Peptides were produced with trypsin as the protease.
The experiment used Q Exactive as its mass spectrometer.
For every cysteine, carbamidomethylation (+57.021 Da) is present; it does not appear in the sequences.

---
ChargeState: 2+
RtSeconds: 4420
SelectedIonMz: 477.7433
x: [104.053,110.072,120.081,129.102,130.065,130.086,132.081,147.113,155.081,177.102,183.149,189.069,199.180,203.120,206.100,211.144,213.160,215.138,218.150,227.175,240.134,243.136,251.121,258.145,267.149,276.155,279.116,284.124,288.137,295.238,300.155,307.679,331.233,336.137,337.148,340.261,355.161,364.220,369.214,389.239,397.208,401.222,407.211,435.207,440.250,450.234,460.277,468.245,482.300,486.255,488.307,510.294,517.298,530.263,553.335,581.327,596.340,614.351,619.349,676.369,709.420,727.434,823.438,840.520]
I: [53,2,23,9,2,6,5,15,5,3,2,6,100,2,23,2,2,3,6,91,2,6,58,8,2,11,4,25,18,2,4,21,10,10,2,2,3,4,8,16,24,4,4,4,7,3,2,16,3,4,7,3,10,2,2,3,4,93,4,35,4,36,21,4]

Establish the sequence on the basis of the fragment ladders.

Neutral mass 953.472 Da (precursor m/z 477.7433, 2+).

y series, read from the C-terminus, starting from water plus a proton (19.018):
y1 147.113: +128.095 = K
y2 276.155: +129.042 = E
y3 389.239: +113.084 = L/I
y4 488.307: +99.068 = V
y5 619.349: +131.042 = M
y6 676.369: +57.020 = G
y7 823.438: +147.069 = F
From the last y ion to the intact peptide (MH+): 131.04 = M

From the N-terminus, the b series, with one proton (1.007) as its origin:
b2 279.116: +278.109 = tentatively D + Y, or F + M, order unknown
b3 336.137: +57.021 = G

The peptide MFGMVLEK is the match, with a theoretical mass of 953.471 Da. The ladders do not distinguish L from I.

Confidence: firm, 99%
Ions assigned:
104.053  imm. M
120.081  imm. F
129.102  y1-H2O
130.086  y1-NH3
147.113  y1
251.121  a2
258.145  y2-H2O
276.155  y2
279.116  b2
288.137  internal-GMV
336.137  b3
389.239  y3
401.222  internal-GMVL
435.207  internal-FGMV
488.307  y4
619.349  y5
676.369  y6
823.438  y7